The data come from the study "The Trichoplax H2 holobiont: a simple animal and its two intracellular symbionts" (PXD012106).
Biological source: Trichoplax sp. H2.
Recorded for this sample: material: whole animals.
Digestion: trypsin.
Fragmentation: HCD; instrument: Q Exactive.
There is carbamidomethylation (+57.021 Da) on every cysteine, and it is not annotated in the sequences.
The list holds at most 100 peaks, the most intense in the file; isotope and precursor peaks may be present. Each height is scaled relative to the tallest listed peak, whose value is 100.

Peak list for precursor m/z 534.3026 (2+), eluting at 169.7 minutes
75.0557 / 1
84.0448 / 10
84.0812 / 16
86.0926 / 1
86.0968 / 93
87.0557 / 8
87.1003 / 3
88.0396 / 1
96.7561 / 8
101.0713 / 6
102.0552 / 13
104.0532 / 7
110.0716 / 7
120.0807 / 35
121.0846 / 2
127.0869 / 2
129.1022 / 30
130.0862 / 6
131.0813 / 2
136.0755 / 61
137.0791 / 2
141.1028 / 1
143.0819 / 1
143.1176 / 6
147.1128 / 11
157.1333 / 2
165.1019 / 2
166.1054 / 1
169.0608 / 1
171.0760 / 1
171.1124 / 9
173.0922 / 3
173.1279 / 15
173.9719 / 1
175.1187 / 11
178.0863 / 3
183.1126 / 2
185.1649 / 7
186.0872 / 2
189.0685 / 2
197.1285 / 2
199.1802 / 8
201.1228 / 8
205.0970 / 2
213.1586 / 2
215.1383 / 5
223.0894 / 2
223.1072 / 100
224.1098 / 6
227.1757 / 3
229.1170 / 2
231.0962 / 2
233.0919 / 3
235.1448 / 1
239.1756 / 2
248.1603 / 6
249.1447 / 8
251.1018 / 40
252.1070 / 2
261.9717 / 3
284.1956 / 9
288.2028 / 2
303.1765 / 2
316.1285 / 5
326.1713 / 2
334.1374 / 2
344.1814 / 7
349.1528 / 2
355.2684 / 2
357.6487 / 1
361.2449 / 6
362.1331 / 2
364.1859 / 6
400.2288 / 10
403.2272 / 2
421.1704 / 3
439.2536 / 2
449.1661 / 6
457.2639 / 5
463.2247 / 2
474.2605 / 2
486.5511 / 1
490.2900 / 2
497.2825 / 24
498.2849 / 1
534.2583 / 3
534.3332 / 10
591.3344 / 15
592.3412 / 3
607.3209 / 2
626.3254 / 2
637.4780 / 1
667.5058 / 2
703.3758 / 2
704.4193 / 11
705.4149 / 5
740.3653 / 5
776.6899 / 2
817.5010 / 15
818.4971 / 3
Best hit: SYLITEITK
Match probability: 99%
Could also be: none
PTMs: none
Formula: C49H82N10O16
Error: -0.4 ppm
Bond coverage: 7 of 8
Measured neutral mass: 1066.591 Da
Order not shown by the fragments: S1-Y2
Explained peaks:
imm(E-H2O) 84.0448
imm(K-NH3) 84.0812
imm(L/I) 86.0968
imm(L/I) 13C 87.1003
imm(E) 102.0552
y1-H2O 129.1022
y1-NH3 130.0862
imm(Y) 136.0755
imm(Y) 13C 137.0791
y1 147.1128
int IT-H2O 197.1285
int LI-CO 199.1802
int IT 215.1383
a2 223.1072
a2 13C 224.1098
int LI 227.1757
int TE 231.0962
b2-H2O 233.0919
y2 248.1603
b2 251.1018
b2 13C 252.1070
int ITE-H2O 326.1713
int ITE 344.1814
y3 361.2449
b3 364.1859
int LITE 457.2639
y4 490.2900
y5 591.3344
y5 13C 592.3412
y6 704.4193
y7 817.5010
y7 13C 818.4971